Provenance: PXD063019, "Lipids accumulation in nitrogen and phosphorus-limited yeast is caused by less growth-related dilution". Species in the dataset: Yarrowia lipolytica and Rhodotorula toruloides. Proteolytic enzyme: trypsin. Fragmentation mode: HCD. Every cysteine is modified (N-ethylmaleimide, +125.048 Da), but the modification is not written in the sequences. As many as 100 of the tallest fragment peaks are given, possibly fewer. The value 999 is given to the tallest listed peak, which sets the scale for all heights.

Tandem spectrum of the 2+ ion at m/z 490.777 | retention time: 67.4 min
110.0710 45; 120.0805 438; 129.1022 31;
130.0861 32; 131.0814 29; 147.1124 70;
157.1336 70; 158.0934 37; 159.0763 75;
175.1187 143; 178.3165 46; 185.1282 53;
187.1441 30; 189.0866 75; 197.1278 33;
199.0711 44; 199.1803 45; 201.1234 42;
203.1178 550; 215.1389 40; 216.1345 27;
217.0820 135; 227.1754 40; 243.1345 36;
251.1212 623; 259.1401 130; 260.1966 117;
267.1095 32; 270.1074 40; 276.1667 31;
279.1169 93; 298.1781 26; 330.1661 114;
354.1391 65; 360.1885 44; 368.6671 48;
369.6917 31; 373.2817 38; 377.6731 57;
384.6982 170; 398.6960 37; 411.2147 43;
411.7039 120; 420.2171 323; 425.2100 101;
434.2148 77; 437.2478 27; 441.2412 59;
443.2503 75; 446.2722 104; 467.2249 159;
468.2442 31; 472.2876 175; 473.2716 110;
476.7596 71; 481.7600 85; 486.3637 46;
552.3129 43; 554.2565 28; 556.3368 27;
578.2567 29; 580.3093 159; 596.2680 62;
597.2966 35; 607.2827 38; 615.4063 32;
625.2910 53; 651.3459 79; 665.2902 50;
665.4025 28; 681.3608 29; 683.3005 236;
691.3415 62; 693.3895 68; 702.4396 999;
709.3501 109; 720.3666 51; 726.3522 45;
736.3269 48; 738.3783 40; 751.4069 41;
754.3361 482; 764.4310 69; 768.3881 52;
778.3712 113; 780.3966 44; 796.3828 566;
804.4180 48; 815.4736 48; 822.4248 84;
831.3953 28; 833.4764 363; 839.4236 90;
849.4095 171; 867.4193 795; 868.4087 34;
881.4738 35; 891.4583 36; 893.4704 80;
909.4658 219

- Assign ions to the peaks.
  147.1124 [y1 +K], 260.1966 [y2 +L], 373.2817 [y3 +I], 486.3637 [y4 +L], 615.4063 [y5 +E], 702.4396 [y6 +S], 833.4764 [y7 +M], 279.1169 [b2 +FM], 129.1022 [y1-H2O], 130.0861 [y1-NH3], 815.4736 [y7-H2O], 251.1212 [a2], 330.1661 [int SEL], 443.2503 [int SELI], 120.0805 [imm F]

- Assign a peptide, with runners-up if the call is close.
  FMSELILK, 0.99

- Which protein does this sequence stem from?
  UDP-glucose 4-epimerase (Rt10032_c02g0936, A0A511K9A6, Rhodotorula toruloides), residues 197 to 204 (other genes whose proteins hold it: 2).

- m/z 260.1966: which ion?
  The peak at m/z 260.1966 belongs to y2, i.e. the last 2 residues (LK), charge 1+.

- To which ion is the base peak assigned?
  The ion at m/z 702.4396 is y6, corresponding to the last 6 residues (SELILK), charge 1+.

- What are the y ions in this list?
  y1, y2, y3, y4, y5, y6 and y7.